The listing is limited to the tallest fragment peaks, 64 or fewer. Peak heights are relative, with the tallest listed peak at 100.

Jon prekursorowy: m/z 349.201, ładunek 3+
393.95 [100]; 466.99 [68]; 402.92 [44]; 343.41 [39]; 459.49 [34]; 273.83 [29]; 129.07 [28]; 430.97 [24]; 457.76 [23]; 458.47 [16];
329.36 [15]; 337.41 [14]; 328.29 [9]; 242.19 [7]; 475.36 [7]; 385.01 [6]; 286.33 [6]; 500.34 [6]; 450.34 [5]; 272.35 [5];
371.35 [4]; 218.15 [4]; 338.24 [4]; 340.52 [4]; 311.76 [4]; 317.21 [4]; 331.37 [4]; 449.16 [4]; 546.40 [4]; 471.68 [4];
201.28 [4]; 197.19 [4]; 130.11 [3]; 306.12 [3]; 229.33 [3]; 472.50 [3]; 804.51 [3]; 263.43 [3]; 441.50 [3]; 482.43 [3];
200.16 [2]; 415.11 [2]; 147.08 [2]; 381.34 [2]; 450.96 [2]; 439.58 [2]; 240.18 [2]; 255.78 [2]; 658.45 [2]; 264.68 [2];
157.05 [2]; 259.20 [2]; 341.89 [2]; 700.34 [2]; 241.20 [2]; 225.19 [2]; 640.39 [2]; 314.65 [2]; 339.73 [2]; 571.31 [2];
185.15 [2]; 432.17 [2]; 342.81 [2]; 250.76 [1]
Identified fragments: y7-H2O 2+ 393.95, y7 2+ 402.92, prec-H2O 3+ 343.41, y8 2+ 459.49, y1-H2O 129.07, b3 or y3-NH3 329.36, y3-H2O 328.29, b2 242.19, y4 475.36, b5 2+ 286.33, y7 804.51, y1 147.08
Ranking:
#1 QISLEEAKK | 0.40
#2 QITDISQLK | 0.30
#3 EELKSLQAK | 0.10
#4 something unlisted | 0.20
More than one sequence is compatible with the scan.
Precursor neutral mass: 1044.581 Da

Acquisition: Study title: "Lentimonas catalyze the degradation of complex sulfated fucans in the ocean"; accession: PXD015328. Recorded for this sample: organism: Lentimonas sp; material: cells; extract: soluble proteins, in-gel tryptic digest. Digestion was done with trypsin. Acquired on LTQ Orbitrap with CID. Fragment tolerance: 0.5 m/z.